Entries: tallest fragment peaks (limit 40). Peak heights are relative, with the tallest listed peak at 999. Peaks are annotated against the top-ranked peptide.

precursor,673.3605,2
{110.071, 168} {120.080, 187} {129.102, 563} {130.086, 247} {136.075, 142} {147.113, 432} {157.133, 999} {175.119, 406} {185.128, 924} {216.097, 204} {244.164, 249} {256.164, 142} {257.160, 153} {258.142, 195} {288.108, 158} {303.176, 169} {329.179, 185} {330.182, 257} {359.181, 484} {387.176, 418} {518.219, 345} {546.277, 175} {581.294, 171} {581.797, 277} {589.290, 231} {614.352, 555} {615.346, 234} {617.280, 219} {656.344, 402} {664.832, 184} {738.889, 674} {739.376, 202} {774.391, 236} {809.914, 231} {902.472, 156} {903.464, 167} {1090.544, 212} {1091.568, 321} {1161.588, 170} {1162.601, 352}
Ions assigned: y1 +K at 147.113, y5 at 614.352, y7 +C[Carbamidomethyl]K at 902.472, y9 +ST at 1090.544, y10 +A at 1161.588, y10²⁺ at 581.294, b2 +AL at 185.128, b3 +A at 256.164, y1-H2O at 129.102, y1-NH3 at 130.086, y2-H2O at 257.160, y2-NH3 at 258.142, a2 at 157.133
Sequences that fit:
- ALASTC[Carbamidomethyl]KPELQK [0.90]
Modifications: carbamidomethylation on C6 | Chemical formula: C57H100N16O19S | Calculated mass: 1344.7071 Da | Error: -0.5 ppm | Intensity explained: 40% | Cleavages seen: 5 of 11 | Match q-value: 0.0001 | Protein match: Protein Niban 1 (Niban1, Q3UW53) | Species: Mus musculus | Neutral mass: 1344.706 Da | Residues whose order the peaks leave open: A1-L2, S4-T5, C6-K7, P8-Q11

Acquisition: Sample origin: Mus musculus. Recorded for this sample: genotype: wild type; material: bladder; extract: integral membrane fraction (carbonate-extracted); time: adult. Protein cleavage by trypsin.